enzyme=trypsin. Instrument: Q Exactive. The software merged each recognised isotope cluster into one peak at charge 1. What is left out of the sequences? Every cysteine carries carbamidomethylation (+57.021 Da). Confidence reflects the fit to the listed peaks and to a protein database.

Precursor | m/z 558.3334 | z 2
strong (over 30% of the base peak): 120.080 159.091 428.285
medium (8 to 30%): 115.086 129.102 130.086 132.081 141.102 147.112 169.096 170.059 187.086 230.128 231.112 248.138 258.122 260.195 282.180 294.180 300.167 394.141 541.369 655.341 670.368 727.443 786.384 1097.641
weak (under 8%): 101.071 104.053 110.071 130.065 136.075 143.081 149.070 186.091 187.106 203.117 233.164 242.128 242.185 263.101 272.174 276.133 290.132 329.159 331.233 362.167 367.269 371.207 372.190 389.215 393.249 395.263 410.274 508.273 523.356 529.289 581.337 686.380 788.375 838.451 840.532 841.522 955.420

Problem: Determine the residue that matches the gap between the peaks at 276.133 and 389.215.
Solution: Measured gap 113.082 versus residue mass 113.084: a match to leucine or isoleucine (L/I).

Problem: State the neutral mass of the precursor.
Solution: Evaluating 2 × (m/z − 1.00728) gives 1114.652 Da.

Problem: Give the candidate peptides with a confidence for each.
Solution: QFLWLPALK - very strong

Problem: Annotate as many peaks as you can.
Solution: 101.071: a1, 120.080: imm(F), 129.102: y1-H2O, 130.086: y1-NH3, 141.102: internal PA-CO, 147.112: y1, 159.091: imm(W), 169.096: internal PA, 242.185: y2-H2O, 248.138: a2, 258.122: b2-H2O, 260.195: y2, 272.174: internal LW-CO, 276.133: b2, 282.180: internal LPA, 300.167: internal LW, 331.233: y3, 371.207: b3-H2O, 372.190: b3-NH3, 389.215: b3, 395.263: internal LPAL, 410.274: y4-H2O, 428.285: y4, 541.369: y5, 670.368: b5-H2O, 727.443: y6, 838.451: b7-H2O, 840.532: y7

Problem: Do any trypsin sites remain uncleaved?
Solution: It has none.

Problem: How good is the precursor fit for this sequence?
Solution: Calculated m/z: 558.3342; error: -1.5 ppm.

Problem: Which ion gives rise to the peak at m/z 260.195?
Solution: mz=260.195; ion=y2; description=the last 2 residues (LK), charge 1+

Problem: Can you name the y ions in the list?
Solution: y1, y2, y3, y4, y5, y6 and y7.